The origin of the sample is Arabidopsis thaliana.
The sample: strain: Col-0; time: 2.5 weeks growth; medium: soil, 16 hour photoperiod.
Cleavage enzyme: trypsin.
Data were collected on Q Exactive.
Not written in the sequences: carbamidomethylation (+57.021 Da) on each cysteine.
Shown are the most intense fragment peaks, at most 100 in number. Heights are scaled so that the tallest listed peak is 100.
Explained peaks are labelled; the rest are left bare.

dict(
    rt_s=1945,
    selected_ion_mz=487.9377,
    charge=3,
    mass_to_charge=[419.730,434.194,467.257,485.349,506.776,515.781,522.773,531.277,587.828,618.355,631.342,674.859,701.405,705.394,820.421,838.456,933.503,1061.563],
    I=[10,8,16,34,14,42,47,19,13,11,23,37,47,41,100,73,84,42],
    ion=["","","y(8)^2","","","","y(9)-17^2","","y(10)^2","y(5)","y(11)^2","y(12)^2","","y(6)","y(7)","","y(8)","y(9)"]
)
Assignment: LSSLQIDSSIDKR
Confidence in the match: confident, 99%
Next best: none found
Mods: none; Calculated mass: 1460.7835 Da; Mass error: +5.3 ppm; Intensity explained: 63%; Neutral mass: 1460.791 Da; Stretches of unproven order: S9-R13